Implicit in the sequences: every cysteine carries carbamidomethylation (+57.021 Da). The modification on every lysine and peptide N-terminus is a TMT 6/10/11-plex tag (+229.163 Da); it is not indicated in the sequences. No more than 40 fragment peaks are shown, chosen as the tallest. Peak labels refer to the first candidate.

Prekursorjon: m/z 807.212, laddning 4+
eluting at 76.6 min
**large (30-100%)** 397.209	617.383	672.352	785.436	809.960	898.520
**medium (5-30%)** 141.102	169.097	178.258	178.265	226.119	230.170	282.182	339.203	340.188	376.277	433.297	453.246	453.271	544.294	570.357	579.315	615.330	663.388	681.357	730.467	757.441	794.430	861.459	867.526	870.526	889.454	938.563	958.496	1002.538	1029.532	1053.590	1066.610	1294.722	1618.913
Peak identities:
y1+ +K 376.277
y2+ +G 433.297
y4+ +PS 617.383
y5+ +L 730.467
y6+ +H 867.526
y7+ +A 938.563
y8+ +D 1053.590
y13+ 1618.913
y13++ 809.960
b4+ 544.294
b5+ +A 615.330
b6+ +G 672.352
b7+ +L 785.436
b8+ +L 898.520
b10+ +PA 1066.610
b12+ +LD 1294.722
a7+ 757.441
a8+ 870.526
PA-CO internal 141.102
PA internal 169.097
PQ internal 226.119
LPA internal 282.182
IPQ internal 339.203
PALD internal 397.209
PQLN internal 453.246
PQLNLD internal 681.357
tag ion 230.170
Proposed peptide: GAGEAGLLPALDLSIPQLNLDAHLPSGK (0.99)
Formula: C139[13C]8H243N35[15N]2O43
Monoisotopic mass: 3224.8175 Da
Backbone bonds with an ion: 15 of 27
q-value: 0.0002

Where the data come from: The biological material was derived from Cricetulus griseus. The digesting enzyme was trypsin. Acquisition details: instrument Orbitrap Fusion Lumos, fragmentation HCD.